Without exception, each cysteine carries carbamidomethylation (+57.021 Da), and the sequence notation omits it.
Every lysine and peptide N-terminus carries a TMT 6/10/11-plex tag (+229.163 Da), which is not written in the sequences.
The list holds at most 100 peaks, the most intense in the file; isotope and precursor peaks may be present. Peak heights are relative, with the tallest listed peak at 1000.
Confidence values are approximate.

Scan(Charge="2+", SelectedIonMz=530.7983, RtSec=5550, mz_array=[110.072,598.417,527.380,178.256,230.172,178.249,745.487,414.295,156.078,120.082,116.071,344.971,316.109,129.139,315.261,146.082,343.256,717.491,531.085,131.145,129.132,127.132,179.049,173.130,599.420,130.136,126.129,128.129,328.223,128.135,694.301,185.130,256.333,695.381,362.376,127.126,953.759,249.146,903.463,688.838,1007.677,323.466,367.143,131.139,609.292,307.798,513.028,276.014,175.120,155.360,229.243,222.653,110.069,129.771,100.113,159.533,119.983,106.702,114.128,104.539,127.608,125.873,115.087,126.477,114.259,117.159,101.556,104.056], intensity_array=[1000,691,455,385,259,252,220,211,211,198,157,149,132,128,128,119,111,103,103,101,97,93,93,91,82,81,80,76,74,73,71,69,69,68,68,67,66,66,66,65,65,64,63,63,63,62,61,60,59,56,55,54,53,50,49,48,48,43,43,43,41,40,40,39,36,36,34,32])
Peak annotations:
* 110.072 = immonium H
* 120.082 = immonium F
* 126.129 = tag reporter
* 127.126 = tag reporter
* 127.132 = tag reporter
* 128.129 = tag reporter
* 128.135 = tag reporter
* 129.132 = tag reporter
* 129.139 = tag reporter
* 130.136 = tag reporter
* 131.139 = tag reporter
* 131.145 = tag reporter
* 179.049 = y1
* 185.130 = int(AL)
* 230.172 = intact tag
* 315.261 = a1
* 316.109 = y2
* 343.256 = b1
* 414.295 = b2
* 527.380 = b3
* 598.417 = b4
* 599.420 = b4 M+1
* 717.491 = a5
* 745.487 = b5
Shortlist:
1) IALAFHC, probable, 95%
Modified residues: only the fixed ones | Elemental formula: C46[13C]4H78N11[15N]O11S | Precursor mass error: +7.7 ppm | Matched intensity: 57% | Backbone bonds with an ion: 6 of 6 | Protein: 5-formyltetrahydrofolate cyclo-ligase (Dhaf_1395, B8G2D3) | Precursor neutral mass: 1059.582 Da | Peptide ends: one end was not made by the enzyme

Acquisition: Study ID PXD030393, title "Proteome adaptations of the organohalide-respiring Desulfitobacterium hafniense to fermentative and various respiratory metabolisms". Species: Desulfitobacterium hafniense DCB-2. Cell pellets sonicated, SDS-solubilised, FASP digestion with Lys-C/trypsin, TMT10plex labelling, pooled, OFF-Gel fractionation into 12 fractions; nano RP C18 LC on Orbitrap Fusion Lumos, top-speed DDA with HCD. Sample details: strain: DCB-2; material: cells; extract: OFF-Gel peptide fraction; fraction: 10. Digestion protease: trypsin. Spectra were acquired by HCD fragmentation; the instrument was Orbitrap Fusion Lumos.